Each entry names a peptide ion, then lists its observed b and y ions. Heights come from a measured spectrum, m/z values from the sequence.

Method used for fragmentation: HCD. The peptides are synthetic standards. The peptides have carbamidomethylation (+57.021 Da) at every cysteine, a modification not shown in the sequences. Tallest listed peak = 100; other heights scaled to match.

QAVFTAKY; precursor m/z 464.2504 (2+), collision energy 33
182.081 | 17% "y1"
200.103 | 32% "b2"
299.171 | 23% "b3"
310.176 | 100% "y2"
315.168 | 9% "y5²⁺"
364.703 | 2% "y6²⁺"
373.713 | 22% "b7²⁺"
381.213 | 45% "y3"
446.240 | 8% "b4"
482.261 | 69% "y4"
618.325 | 2% "b6"
629.329 | 56% "y5"
728.398 | 21% "y6"
746.420 | 3% "b7"
799.435 | 6% "y7"

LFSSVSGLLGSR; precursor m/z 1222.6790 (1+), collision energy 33
175.119 | 100% "y1"
261.160 | 27% "b2"
262.151 | 12% "y2"
319.172 | 27% "y3"
348.192 | 20% "b3"
432.257 | 27% "y4"
435.224 | 8% "b4"
534.292 | 11% "b5"
545.341 | 15% "y5"
602.362 | 38% "y6"
678.346 | 17% "b7"
689.394 | 32% "y7"
788.462 | 15% "y8"
791.430 | 28% "b8"
875.495 | 24% "y9"
904.514 | 19% "b9"
962.527 | 19% "y10"
1109.595 | 9% "y11"

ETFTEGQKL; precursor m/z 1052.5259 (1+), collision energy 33
231.098 | 44% "b2"
260.197 | 82% "y2"
378.166 | 28% "b3"
388.255 | 14% "y3"
445.277 | 100% "y4"
479.214 | 30% "b4"
574.320 | 48% "y5"
608.256 | 20% "b5"
665.278 | 17% "b6"
675.367 | 50% "y6"
793.336 | 19% "b7"
822.436 | 28% "y7"
921.431 | 13% "b8"
923.483 | 15% "y8"

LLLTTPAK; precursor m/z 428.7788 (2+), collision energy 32
147.113 | 29% "y1"
218.150 | 6% "y2"
227.175 | 39% "b2"
315.203 | 100% "y3"
416.250 | 22% "y4"
517.298 | 26% "y5"
630.382 | 97% "y6"
743.466 | 21% "y7"